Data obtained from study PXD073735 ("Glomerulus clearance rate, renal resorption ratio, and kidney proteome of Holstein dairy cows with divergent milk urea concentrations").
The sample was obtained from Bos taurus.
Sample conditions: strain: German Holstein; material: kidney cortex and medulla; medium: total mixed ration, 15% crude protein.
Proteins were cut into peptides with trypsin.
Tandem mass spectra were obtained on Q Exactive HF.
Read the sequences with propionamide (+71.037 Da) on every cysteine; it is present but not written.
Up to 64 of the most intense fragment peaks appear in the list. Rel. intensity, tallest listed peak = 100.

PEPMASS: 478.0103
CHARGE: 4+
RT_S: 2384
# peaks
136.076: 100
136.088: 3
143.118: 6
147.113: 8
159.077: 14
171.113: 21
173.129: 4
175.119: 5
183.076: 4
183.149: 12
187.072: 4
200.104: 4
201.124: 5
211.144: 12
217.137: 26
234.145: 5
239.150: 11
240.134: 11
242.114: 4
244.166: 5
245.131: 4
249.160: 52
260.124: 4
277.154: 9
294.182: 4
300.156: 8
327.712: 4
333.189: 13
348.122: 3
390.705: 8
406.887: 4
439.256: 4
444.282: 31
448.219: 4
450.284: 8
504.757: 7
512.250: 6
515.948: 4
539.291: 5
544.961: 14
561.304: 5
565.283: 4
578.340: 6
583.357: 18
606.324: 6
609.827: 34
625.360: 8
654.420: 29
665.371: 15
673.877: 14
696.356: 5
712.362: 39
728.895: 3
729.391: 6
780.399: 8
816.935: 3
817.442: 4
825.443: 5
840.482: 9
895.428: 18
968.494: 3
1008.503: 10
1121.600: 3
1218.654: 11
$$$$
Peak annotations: y1 (147.113); y3 (450.284); y4 (578.340); y5 (665.371); y5 2+ (333.189); y6 (780.399); y6 2+ (390.705); y7 (895.428); y7 2+ (448.219); y8 (1008.503); y8 2+ (504.757); y9 (1121.600); y9 2+ (561.304); y10 (1218.654); y10 2+ (609.827); y10 3+ (406.887); y11 2+ (673.877); y13 3+ (515.948); y14 2+ (816.935); y14 3+ (544.961); b2 (277.154); y12-H2O 2+ (728.895); y12-NH3 2+ (729.391); a2 (249.160); internal SA (159.077); internal LS-CO (173.129); internal PL-CO (183.149); internal AQ (200.104); internal LS (201.124); internal PL (211.144); internal PLLD (439.256); Imm-Y (136.076); y14 2+ 13C (817.442)
Ranking:
1) YLSAQKPLLDDSQFRK (99%)
Molecular formula: C86H137N23O26
Theoretical neutral mass: 1908.0105 Da
Error: +0.8 ppm
Intensity explained: 58%
Cleavages seen: 12 of 15
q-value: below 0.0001
From protein: Carnitine O-palmitoyltransferase 2, mitochondrial (CPT2, Q2KJB7)
Location: 64-79
Probable co-eluting peptide: LGEPIPISK, charge 2, m/z 477.29; its peaks: b2 (171.113); y2 (234.145); b3 (300.156); y4 (444.282); y6 (654.420); y8 (840.482)